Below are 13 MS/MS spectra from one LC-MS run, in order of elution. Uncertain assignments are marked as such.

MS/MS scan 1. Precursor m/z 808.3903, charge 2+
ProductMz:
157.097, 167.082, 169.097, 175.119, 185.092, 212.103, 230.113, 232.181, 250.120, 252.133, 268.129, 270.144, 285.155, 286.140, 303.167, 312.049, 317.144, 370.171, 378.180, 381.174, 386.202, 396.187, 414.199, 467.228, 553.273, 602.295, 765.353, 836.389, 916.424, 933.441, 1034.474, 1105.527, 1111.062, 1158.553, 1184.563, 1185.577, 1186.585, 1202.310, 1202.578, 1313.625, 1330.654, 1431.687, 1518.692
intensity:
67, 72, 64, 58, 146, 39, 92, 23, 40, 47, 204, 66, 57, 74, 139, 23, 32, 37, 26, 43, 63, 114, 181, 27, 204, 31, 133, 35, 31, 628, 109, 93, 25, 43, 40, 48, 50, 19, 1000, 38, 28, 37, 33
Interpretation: PSTQPATPAPDSYQR - 99%
Mods: none
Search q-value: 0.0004
Source protein: Proline-rich protein (Rmet_1576, Q1LN17)
Location: 140-154
Taxon: Cupriavidus metallidurans
Observed mass: 1614.766 Da
Fragment matches:
  157.097 a2
  167.082 b2-18
  169.097 internal PA
  175.119 y1
  185.092 b2
  212.103 internal TQ-18
  230.113 internal TQ
  252.133 internal PAT-18
  268.129 b3-18
  270.144 internal PAT
  286.140 b3
  317.144 internal STQ
  381.174 internal PAPD
  386.202 a4
  396.187 b4-18
  414.199 b4
  467.228 y8^2
  553.273 y4
  765.353 y6
  836.389 y7
  916.424 y8-17
  933.441 y8
  1105.527 y10
  1184.563 y11-18
  1185.577 y11-18 M+1
  1186.585 y11-18 M+2
  1202.578 y11
  1431.687 y13

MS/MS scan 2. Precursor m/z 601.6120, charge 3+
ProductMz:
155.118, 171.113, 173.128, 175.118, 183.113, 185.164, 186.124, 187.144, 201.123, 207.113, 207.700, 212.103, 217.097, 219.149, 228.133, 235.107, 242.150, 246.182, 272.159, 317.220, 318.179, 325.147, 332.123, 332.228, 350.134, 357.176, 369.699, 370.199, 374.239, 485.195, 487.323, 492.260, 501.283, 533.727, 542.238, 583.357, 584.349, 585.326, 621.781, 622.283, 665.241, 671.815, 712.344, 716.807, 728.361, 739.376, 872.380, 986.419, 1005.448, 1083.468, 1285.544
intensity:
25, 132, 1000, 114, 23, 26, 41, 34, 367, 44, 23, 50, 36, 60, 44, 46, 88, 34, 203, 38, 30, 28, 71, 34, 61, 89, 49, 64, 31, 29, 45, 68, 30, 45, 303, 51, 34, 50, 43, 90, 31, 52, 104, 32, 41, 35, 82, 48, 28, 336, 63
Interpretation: TVAVFSDPNC(cam)GYC(cam)K(cam)K - 45%; or TVAVFSDPNC(cam)GYC(cam)KK(cam) - 30%
The peaks do not settle the modification site.
Observed mass: 1801.814 Da
Fragment matches for the leading candidate:
  171.113 internal VA
  173.128 a2
  183.113 b2-18
  201.123 b2
  207.113 internal FS-28
  212.103 internal PN
  217.097 internal FS-18
  235.107 internal FS
  272.159 b3
  318.179 internal AVF
  332.123 internal FSD-18
  332.228 y2
  350.134 internal FSD
  485.195 y7-17^2
  492.260 y3
  533.727 y8-17^2
  542.238 y8^2
  712.344 y5
  716.807 y11^2
  872.380 y6
  986.419 y7
  1083.468 y8
  1285.544 y10

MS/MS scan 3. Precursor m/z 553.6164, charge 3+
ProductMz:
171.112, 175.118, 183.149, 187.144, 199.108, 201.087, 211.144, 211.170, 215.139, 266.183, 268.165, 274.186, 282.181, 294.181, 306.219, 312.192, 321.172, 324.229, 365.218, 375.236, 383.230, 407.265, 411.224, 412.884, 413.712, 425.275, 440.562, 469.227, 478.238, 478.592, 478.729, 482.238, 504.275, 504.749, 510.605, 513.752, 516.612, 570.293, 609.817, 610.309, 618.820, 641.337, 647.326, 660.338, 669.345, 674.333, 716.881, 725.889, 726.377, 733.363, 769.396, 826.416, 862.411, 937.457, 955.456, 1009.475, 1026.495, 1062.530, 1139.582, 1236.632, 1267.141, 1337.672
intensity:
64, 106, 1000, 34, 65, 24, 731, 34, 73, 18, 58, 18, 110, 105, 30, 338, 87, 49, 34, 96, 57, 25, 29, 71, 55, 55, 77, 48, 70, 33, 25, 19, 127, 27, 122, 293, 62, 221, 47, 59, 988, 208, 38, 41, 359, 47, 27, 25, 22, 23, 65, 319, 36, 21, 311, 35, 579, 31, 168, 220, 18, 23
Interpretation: FHHPLAKM(ox)DAGYVR isolated at M+1 - 65%
Observed mass: 1657.827 Da (M+1 peak)
Fragment matches:
  175.118 y1
  274.186 y2
  282.181 internal PLA
  412.884 y11^3
  469.227 y8-18^2
  478.238 y8^2
  504.749 y9-18^2
  513.752 y9^2
  570.293 y10^2
  609.817 y11-18^2
  610.309 y11-17^2
  618.820 y11^2
  937.457 y8-18
  955.456 y8
  1009.475 y9-17
  1026.495 y9
  1139.582 y10
  1236.632 y11

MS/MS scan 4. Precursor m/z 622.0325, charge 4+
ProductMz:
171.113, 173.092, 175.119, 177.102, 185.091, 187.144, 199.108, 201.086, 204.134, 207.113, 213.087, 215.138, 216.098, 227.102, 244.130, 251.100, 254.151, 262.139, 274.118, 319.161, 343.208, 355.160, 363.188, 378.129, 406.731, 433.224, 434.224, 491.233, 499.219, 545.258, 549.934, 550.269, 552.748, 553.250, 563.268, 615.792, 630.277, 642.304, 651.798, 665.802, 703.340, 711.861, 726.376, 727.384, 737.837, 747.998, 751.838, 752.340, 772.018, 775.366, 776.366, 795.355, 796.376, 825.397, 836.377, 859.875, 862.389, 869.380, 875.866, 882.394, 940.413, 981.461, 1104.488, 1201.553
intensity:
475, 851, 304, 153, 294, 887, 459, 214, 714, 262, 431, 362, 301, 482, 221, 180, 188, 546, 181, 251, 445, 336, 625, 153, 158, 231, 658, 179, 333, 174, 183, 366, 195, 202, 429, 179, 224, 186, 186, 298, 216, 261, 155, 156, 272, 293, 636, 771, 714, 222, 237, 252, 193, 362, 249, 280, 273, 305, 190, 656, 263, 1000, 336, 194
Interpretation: TAAYGH(cam)FGREEPEFSWEATDK - 45%; or TAAYGHFGREEPE(cam)FSWEATDK - 10%; or TAAYGHFGRE(cam)EPEFSWEATDK - 10%; or TAAYGHFGREE(cam)PEFSWEATDK - 10%
The peaks do not settle the modification site.
Observed mass: 2484.101 Da
Fragment matches for the leading candidate:
  173.092 b2
  244.130 b3
  262.139 y2
  363.188 y3
  434.224 y4
  545.258 y5-18
  563.268 y5
  630.277 b11-17^2
  747.998 y18^3
  751.838 b13^2
  752.340 b13^2 M+1
  795.355 y20^3
  836.377 y7
  859.875 b15-18^2
  862.389 b8

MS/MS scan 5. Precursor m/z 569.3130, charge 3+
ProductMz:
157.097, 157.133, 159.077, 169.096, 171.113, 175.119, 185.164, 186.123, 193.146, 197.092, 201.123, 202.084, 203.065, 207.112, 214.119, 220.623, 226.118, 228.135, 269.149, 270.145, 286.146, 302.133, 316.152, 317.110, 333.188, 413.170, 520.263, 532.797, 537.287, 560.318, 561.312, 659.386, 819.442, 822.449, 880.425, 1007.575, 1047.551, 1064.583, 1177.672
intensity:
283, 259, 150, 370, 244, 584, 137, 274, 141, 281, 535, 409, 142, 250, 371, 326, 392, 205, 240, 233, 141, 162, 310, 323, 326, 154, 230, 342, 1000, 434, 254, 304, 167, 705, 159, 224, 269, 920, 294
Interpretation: VNSDLIGK(cam)YVNIASR - 90%
Mods: carbamidomethylation on K8
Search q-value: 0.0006
Source protein: Methionine--tRNA ligase (metG, Q1LJN4)
Location: 385-399
Taxon: Cupriavidus metallidurans
Observed mass: 1704.917 Da
Fragment matches:
  159.077 internal AS
  171.113 internal IG
  175.119 y1
  186.123 a2
  197.092 b2-17
  202.084 internal NS
  203.065 internal SD
  214.119 b2
  228.135 internal NI
  316.152 internal SDL
  317.110 internal NSD
  333.188 y3
  532.797 y9^2
  560.318 y5
  659.386 y6
  822.449 y7
  1007.575 y8
  1047.551 b9
  1064.583 y9
  1177.672 y10

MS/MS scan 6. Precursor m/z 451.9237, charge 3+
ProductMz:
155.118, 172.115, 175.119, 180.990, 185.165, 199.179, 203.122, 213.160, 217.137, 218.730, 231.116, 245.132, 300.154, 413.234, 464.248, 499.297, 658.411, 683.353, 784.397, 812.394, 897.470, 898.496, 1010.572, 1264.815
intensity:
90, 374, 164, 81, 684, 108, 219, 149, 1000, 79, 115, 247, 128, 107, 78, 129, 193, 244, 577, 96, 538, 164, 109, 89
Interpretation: LVMLLTD(-h2o)SPNIR - 45%; or LVMLLTDS(-h2o)PNIR - 40%
The peaks do not settle the modification site.
Source protein: Lysine--tRNA ligase (lysS, Q1LPK6)
Location: 492-503
Taxon: Cupriavidus metallidurans
Observed mass: 1352.749 Da
Fragment matches for the leading candidate:
  175.119 y1
  185.165 a2
  203.122 internal VM-28
  213.160 b2
  217.137 internal ML-28
  231.116 internal VM
  245.132 internal ML
  499.297 y4
  683.353 y6
  784.397 y7
  897.470 y8
  1010.572 y9

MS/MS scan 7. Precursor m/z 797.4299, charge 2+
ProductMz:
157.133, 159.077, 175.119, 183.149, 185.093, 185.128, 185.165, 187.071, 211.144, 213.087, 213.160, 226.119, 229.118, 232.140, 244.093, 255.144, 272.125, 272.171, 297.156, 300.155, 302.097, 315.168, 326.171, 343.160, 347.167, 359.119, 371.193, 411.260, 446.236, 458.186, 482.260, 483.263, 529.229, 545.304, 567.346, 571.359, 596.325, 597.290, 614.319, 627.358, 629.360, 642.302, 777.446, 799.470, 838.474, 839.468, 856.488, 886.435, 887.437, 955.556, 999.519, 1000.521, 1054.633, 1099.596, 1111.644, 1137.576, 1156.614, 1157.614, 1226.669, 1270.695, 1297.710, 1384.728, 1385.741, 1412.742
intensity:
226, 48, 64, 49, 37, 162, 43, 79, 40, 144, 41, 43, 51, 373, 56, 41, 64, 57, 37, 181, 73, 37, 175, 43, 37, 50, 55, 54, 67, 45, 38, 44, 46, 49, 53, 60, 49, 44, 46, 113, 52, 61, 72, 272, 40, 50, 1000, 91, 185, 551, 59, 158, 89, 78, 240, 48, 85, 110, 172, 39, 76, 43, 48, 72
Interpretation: LPDLGVIGSN(deam)GLANPR - 55%
Observed mass: 1592.845 Da
Fragment matches:
  175.119 y1
  183.149 a2
  211.144 b2
  255.144 y2-17
  272.171 y2
  326.171 b3
  627.358 y6
  886.435 y9
  999.519 y10

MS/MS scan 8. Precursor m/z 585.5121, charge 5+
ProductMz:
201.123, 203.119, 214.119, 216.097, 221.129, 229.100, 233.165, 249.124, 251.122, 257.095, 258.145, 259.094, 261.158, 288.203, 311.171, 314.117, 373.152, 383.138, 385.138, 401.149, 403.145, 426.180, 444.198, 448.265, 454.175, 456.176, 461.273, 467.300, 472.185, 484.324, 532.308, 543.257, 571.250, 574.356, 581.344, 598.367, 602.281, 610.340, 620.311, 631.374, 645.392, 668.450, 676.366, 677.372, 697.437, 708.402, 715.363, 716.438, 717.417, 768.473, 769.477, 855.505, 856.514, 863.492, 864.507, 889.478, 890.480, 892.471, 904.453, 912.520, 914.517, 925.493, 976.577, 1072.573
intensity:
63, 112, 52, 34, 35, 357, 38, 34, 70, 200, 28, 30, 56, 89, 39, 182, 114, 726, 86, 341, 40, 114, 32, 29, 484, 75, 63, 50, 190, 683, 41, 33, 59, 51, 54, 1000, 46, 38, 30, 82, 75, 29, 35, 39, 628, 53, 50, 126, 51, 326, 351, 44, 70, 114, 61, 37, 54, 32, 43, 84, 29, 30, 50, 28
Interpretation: AEKDASLIAKPTSEEETFLFAAIK(cam)EK - 40%
Observed mass: 2922.524 Da
Fragment matches:
  249.124 b5-18^2
  258.145 y2-18
  311.171 b3-18
  461.273 y3
  574.356 y4
  602.281 b6
  645.392 y5
  677.372 y11^2
  715.363 b7
  716.438 y6
  863.492 y7
  976.577 y8

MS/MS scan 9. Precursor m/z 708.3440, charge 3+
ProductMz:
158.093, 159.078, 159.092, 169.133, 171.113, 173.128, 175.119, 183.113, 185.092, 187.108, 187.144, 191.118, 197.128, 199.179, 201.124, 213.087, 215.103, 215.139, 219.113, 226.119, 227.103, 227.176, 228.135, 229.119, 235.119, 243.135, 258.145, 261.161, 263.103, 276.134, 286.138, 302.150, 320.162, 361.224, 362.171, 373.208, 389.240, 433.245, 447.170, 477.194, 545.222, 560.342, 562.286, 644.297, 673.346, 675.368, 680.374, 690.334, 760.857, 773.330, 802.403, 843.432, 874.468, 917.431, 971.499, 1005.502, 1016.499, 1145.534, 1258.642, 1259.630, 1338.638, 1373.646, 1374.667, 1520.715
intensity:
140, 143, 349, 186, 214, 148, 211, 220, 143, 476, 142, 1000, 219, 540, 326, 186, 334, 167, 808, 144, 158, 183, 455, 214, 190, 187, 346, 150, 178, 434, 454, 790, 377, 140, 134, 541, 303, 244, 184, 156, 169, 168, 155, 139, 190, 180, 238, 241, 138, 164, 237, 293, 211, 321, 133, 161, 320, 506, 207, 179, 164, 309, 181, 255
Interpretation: FAGIDVFDIEVDEK(cam)DPEK - 70%
Observed mass: 2122.010 Da
Fragment matches:
  187.108 y3^2
  191.118 a2
  219.113 b2
  258.145 y2-18
  276.134 b3
  286.138 internal GID
  362.171 internal DVF
  373.208 y3
  545.222 internal DEK(cam)D
  673.346 y5
  760.857 y12^2
  802.403 y6
  917.431 y7
  1016.499 y8
  1145.534 y9
  1373.646 y11
  1520.715 y12

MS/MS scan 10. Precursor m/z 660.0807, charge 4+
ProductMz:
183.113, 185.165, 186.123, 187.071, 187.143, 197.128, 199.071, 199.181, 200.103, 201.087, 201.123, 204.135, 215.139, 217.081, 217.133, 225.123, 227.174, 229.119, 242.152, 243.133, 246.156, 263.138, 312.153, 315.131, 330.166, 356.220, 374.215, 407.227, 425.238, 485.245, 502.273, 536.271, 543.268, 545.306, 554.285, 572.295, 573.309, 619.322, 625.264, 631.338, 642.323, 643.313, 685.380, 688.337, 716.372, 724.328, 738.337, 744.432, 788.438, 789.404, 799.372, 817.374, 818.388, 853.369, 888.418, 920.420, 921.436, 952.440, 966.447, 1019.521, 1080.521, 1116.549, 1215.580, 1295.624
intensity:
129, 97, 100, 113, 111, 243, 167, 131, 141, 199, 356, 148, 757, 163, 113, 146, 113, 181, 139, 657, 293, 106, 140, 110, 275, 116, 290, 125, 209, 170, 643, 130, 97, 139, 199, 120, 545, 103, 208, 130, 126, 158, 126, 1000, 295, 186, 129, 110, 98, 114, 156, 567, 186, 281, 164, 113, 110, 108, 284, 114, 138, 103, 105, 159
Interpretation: ELLSEILSDEGHVVEVAEN(deam)AQQAR - 99%
Mods: deamidation on N19
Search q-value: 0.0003
Source protein: Two-component system response regulator(CheY-like receiver) (Rmet_3559, Q1LHE5)
Location: 15-38
Taxon: Cupriavidus metallidurans
Observed mass: 2636.294 Da
Fragment matches:
  183.113 internal LS-18
  187.071 internal EG
  199.071 internal SE-18
  199.181 internal LL-28
  200.103 internal AQ
  201.087 internal AE
  201.123 internal LS
  215.139 a2
  217.081 internal SE
  225.123 b2-18
  227.174 internal LL
  229.119 internal VE
  243.133 b2
  246.156 y2
  312.153 internal LSE-18
  315.131 internal N(deam)AQ
  330.166 internal LSE
  356.220 b3
  374.215 y3
  425.238 b4-18
  485.245 y4-17
  502.273 y4
  554.285 b5-18
  572.295 b5
  573.309 y5
  685.380 b6
  688.337 y6
  799.372 y7-18
  817.374 y7
  888.418 y8
  920.420 y17^2
  1116.549 y10
  1215.580 y11

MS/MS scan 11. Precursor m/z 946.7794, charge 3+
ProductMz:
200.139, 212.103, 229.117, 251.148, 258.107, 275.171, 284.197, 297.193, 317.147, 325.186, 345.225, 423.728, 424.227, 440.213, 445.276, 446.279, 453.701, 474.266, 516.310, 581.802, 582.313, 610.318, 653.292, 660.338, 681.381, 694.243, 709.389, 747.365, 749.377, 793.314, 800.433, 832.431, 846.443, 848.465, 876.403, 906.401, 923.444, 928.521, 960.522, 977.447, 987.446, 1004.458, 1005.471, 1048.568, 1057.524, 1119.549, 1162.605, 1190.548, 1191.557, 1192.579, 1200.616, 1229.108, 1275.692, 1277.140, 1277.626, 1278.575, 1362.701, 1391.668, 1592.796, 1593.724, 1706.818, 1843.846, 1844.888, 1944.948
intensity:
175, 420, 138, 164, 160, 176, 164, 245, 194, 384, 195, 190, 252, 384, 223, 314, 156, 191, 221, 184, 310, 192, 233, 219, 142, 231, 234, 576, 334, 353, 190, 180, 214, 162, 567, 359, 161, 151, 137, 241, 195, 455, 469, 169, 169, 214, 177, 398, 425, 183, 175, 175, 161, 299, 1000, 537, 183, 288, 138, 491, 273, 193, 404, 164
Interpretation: HN(-nh3)ADASDVLAEQAETLAESATIEVDGAK - 35%
Observed mass: 2837.316 Da
Fragment matches:
  200.139 y2-18
  275.171 y3
  453.701 b9^2
  653.292 b13^2
  694.243 b7
  793.314 b8
  832.431 y8
  906.401 b9
  977.447 b10
  1119.549 y11
  1200.616 y24-18^2
  1844.888 y18-17

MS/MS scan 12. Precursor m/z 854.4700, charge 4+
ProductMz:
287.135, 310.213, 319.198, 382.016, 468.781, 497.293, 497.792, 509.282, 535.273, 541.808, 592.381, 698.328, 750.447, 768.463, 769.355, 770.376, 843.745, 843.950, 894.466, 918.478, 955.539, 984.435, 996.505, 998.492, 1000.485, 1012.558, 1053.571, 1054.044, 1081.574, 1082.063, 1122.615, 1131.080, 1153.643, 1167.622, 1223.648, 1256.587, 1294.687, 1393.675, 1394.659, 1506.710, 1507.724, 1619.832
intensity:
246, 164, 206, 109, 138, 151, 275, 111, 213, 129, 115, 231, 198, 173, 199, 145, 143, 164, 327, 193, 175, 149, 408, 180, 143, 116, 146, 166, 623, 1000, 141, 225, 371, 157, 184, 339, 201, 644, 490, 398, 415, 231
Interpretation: ATKPIVASVSGAAVGIGTTLLLHC(cam)DLVYASETAK isolated at M+1 - 90%
Mods: carbamidomethylation on C24
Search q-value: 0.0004
Source protein: Enoyl-CoA hydratase/carnithine racemase (Rmet_0389, Q1LRF1)
Location: 93-126
Taxon: Cupriavidus metallidurans
Observed mass: 3413.851 Da (M+1 peak)
Fragment matches:
  287.135 internal SGAA
  310.213 internal PIV
  319.198 y3
  468.781 b10-18^2
  497.293 b11-18^2
  497.792 b11-18^2 M+1
  535.273 y5
  541.808 b12^2
  592.381 b6-18
  750.447 b8-18
  768.463 b8
  996.505 y18^2
  1081.574 y20^2
  1131.080 y21^2
  1153.643 b13
  1256.587 y11
  1506.710 y13
  1507.724 y13 M+1
  1619.832 y14

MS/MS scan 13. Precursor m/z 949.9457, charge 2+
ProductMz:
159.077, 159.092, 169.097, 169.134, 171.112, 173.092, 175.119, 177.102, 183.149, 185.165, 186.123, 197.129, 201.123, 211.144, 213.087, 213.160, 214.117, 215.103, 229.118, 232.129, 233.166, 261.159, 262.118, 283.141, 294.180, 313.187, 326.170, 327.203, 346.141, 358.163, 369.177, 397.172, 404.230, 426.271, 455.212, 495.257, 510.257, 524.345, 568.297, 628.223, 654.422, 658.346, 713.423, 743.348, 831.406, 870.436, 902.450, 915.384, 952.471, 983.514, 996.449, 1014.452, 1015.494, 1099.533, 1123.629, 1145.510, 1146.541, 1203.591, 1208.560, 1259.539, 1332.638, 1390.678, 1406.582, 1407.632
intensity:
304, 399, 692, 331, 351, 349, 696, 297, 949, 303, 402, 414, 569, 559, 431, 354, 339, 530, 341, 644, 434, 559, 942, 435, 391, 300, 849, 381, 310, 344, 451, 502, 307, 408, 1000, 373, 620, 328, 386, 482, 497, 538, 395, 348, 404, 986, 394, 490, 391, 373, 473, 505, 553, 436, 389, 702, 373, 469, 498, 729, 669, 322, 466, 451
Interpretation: EYVVHDGDVMNFLFNV isolated at M+1 - 98%
Mods: none
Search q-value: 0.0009
Source protein: Ribosome-binding ATPase YchF (ychF, Q1LIG1)
Location: 348-363
Taxon: Cupriavidus metallidurans
Observed mass: 1897.877 Da (M+1 peak)
Fragment matches:
  214.117 y2-18
  215.103 y2-17
  232.129 y2
  743.348 b6
  915.384 b8
  983.514 y8
  996.449 b9-18
  1014.452 b9
  1145.510 b10
  1259.539 b11
  1406.582 b12
  1407.632 y12

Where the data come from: Sample species: Cupriavidus metallidurans CH34. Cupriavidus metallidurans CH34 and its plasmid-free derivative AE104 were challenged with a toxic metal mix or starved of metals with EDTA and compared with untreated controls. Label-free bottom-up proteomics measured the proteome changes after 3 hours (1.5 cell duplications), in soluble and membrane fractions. Ultrasonication, ultracentrifugation into soluble and membrane fractions, SP3 digestion with trypsin/Lys-C, C18 cleanup; 180 min nanoLC gradient, Orbitrap Exploris 480 with FAIMS, label-free. The sample: medium: Tris-buffered mineral salt medium with sodium gluconate. The peptides result from digestion with trypsin. The peptide ions were fragmented by HCD; the mass spectrometer was Orbitrap Exploris 480.